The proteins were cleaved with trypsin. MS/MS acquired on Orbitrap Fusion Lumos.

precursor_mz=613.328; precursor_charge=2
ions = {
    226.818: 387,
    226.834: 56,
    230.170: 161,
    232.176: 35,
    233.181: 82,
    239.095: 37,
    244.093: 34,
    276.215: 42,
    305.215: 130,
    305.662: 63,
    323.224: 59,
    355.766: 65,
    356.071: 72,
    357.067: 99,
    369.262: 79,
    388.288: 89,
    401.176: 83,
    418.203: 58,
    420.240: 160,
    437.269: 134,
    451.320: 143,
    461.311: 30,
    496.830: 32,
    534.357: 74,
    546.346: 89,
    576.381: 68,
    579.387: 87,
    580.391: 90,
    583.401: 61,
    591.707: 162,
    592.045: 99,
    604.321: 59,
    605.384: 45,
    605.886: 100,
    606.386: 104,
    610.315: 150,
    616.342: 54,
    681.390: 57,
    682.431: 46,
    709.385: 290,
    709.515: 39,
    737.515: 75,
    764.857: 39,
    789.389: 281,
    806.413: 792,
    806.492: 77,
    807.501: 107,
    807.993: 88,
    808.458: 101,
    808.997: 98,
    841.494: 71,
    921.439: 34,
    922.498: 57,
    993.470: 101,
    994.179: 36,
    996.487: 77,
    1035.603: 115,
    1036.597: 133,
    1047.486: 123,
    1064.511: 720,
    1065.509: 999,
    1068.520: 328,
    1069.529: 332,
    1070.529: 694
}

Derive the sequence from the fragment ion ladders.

The neutral mass calculated from the precursor m/z 613.328 and charge 2+ is 1224.641 Da.

y series (read from the C-terminus; start 19.018, water plus a proton):
y? 418.203: +399.185 = an unresolved gap
y? 616.342: +198.139 = possibly V + V
y? 806.413: +190.071 = W(+3.99)
Remainder from the last y ion to MH+: 419.24 = D with the terminal +304.21

b ladder, starting at 1.007 for a proton, read from the N-terminus:
b1 420.240: +419.233 = D with the terminal +304.21
b2 610.315: +190.075 = W(+3.99)
b3 709.385: +99.070 = V
b4 808.458: +99.073 = V
b5 922.498: +114.040 = N
From the last b ion up to MH+ less water: 285.14 = a gap that may be E + R, or V + W (this step gives no order)

Reading, N- to C-terminus: (+304.21)-DW(+3.99)VVN[gap 285.14] (unresolved stretches are given as masses).

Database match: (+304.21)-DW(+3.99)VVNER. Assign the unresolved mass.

285.14: ER, 285.144 by calculation
Calculated mass 1224.642 Da; observed 1224.641 Da.

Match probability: 90%
Matched peaks:
  305.215 whole tag
  401.176 y3-NH3
  418.203 y3
  420.240 b1
  604.321 p-H2O²⁺
  610.315 b2
  616.342 y5
  681.390 a3
  709.385 b3
  789.389 y6-NH3
  806.413 y6
  808.458 b4
  922.498 b5